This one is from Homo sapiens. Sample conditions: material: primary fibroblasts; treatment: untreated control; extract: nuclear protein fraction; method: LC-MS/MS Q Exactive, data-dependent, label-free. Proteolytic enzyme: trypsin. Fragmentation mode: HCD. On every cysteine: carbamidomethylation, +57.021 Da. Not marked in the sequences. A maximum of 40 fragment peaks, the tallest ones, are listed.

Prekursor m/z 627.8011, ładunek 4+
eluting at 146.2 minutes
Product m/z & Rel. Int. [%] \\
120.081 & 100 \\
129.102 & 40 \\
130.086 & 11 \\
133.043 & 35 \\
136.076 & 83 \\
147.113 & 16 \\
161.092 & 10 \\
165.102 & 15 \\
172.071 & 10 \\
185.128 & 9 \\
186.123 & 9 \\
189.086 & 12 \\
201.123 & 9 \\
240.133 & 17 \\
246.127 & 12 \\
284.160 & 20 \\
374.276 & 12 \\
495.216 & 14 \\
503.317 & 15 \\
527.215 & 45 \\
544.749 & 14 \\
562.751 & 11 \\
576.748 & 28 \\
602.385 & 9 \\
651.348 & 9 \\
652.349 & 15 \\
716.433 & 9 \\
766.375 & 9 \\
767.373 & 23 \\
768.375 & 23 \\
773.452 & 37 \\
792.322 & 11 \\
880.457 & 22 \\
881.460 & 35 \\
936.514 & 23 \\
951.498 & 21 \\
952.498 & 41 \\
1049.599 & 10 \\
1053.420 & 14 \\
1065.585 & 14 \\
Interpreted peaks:
  147.113 y1+
  374.276 y3+
  503.317 y4+
  602.385 y5+
  716.433 y6+
  773.452 y7+
  936.514 y8+
  1049.599 y9+
  1053.420 b8+
  527.215 b8++
  576.748 b9++
  129.102 y1-H2O+
  130.086 y1-NH3+
  172.071 internal-GN
  120.081 imm. F
  133.043 imm. C(cam)
  136.076 imm. Y
Candidate sequences:
1. M[+15.9949]NCDRVFNVFCLYGNVEKVK [99%]
Formula: C109H170N30O32S3
Calculated mass: 2507.1760 Da
Bond coverage: 10 of 19
Protein match: Heterogeneous nuclear ribonucleoprotein L (HNRNPL, P14866)
Species: Homo sapiens
Observed mass: 2507.175 Da
Residues whose order the peaks leave open: M1-N8, F10-C11, K18-V19